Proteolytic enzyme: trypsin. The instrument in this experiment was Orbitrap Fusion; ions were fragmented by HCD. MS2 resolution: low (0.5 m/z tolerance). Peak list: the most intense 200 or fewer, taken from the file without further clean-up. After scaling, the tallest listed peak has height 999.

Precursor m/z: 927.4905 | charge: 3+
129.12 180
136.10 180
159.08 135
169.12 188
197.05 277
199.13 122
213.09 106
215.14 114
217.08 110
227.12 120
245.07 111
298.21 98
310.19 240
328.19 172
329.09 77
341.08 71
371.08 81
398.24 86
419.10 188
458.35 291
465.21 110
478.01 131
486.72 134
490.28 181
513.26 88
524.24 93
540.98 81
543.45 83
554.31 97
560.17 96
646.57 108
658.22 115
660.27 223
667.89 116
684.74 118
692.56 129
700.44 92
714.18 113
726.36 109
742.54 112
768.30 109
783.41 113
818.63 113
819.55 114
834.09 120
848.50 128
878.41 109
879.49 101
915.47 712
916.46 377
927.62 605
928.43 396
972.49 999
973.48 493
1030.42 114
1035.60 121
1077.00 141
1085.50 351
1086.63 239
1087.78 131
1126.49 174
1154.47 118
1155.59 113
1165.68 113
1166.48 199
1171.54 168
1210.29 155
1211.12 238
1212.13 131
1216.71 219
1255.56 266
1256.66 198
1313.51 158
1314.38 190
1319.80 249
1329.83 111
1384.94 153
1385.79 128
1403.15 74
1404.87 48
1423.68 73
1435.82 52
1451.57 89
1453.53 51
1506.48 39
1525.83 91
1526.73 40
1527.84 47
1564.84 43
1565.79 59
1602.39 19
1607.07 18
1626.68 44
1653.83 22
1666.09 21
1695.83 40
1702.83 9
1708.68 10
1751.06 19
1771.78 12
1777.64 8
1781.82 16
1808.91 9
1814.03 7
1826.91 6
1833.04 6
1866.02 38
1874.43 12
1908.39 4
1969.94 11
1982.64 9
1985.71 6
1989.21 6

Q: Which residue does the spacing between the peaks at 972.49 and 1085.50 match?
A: The observed gap, 113.01, agrees with the residue mass of leucine or isoleucine (L/I), 113.08.

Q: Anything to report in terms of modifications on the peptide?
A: No modification to report.

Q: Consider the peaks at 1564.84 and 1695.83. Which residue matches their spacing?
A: Delta = 130.99; match: methionine (M) (residue mass 131.04).

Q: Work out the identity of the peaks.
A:
m/z 419.10: y3
m/z 490.28: y4
m/z 660.27: y6
m/z 915.47: y9
m/z 458.35: y9²⁺
m/z 972.49: y10
m/z 486.72: y10²⁺
m/z 1085.50: y11
m/z 543.45: y11²⁺
m/z 1216.71: y12
m/z 1329.83: y13
m/z 1525.83: y15
m/z 878.41: y17²⁺
m/z 465.21: b8²⁺
m/z 513.26: b9²⁺
m/z 1154.47: b10
m/z 1255.56: b11
m/z 1451.57: b13
m/z 1564.84: b14
m/z 783.41: b14²⁺
m/z 1695.83: b15
m/z 848.50: b15²⁺
m/z 1808.91: b16
m/z 1866.02: b17
m/z 213.09: b2-NH3
m/z 1126.49: a10
m/z 1423.68: a13
m/z 726.36: b13²⁺ or b6-NH3
m/z 916.46: y9 iso1
m/z 973.48: y10 iso1
m/z 1086.63: y11 iso1
m/z 1256.66: b11 iso1
m/z 1526.73: y15 iso1

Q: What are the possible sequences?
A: DNFRLPANPETPVIMIGPGTGIAPFR
Confidence: confident
Next best: none in contention

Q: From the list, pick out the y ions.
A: y3, y4, y6, y9, y10, y11, y12, y13, y15 and y17.

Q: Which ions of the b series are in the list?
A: b8, b9, b10, b11, b13, b14, b15, b16 and b17.